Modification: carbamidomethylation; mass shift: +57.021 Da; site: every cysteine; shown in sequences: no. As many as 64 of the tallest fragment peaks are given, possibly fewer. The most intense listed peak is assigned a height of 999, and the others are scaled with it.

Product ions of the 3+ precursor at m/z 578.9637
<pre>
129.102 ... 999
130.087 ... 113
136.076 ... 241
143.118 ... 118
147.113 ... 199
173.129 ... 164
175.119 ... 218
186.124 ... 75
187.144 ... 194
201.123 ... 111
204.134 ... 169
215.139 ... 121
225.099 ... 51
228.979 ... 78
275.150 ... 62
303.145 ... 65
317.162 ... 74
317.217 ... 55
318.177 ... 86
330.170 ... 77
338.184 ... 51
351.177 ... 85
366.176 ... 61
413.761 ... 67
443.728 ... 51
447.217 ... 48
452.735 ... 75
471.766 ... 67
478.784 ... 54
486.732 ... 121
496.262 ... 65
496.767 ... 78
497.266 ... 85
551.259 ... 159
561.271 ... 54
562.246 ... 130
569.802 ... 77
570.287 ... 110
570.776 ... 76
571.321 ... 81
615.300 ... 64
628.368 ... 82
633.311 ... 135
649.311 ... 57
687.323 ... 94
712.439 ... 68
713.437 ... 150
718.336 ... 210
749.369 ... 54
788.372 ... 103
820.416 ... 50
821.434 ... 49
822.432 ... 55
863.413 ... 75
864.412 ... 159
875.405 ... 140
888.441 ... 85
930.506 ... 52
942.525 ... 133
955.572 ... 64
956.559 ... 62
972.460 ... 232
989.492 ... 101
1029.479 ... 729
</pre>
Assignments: 129.102 (y1-H2O); 972.460 (y10-NH3); 718.336 (y7); 147.113 (y1); 204.134 (y2); 633.311 (b6); 562.246 (y5); 486.732 (y10-NH3(2+)); 130.087 (y1-NH3); 989.492 (y10); 318.177 (y3); 888.441 (y9); 452.735 (b9(2+)); 186.124 (y2-H2O); 317.162 (b6(2+)); 615.300 (b6-H2O); 443.728 (b9-H2O(2+)); 338.184 (int SIH); 447.217 (y4)
Potential peptides:
#1 ASIHSHITGLGVDENGK [99%]
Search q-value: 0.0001 | Measured neutral mass: 1733.869 Da | Order not fixed by the main ion series: A1-H6, G11-V12

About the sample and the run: Sample details: organism: Metallosphaera javensis; material: whole cells; treatment: none (host monoculture). Proteins were proteolysed with trypsin. Instrument = Orbitrap Exploris 480; fragmentation = HCD.